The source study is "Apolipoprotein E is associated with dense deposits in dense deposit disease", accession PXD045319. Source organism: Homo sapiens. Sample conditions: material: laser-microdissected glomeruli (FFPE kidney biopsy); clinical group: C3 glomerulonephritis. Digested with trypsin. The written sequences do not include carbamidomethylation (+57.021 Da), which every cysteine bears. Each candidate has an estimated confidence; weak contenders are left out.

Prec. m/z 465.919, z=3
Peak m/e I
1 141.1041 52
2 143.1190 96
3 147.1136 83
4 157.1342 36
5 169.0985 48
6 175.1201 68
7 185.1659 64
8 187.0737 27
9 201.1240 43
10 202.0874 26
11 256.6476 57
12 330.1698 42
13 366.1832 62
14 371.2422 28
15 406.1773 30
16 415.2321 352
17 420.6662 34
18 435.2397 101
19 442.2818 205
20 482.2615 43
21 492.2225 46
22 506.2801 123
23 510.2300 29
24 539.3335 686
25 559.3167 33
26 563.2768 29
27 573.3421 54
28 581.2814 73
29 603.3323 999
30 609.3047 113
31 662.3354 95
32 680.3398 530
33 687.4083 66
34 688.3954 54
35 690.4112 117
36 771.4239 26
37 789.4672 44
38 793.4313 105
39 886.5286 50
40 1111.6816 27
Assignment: VEHGSVALPAIM[+15.9949]R (secure)
Mods: oxidation on M12
Calculated mass: 1394.7340 Da
Share of listed intensity explained: 71%
Source protein: Talin-1 (TLN1, Q9Y490)
Location: 442-454
Observed mass: 1394.735 Da
Annotation:
141.1041  int(PA-CO)
169.0985  int(PA)
175.1201  y1
201.1240  a2
366.1832  b3
371.2422  y3-CH4SO
435.2397  y3
442.2818  y4-CH4SO
492.2225  b5-H2O
506.2801  y4
510.2300  b5
539.3335  y5-CH4SO
603.3323  y5
609.3047  b6
662.3354  b7-H2O
680.3398  b7
793.4313  b8
886.5286  y8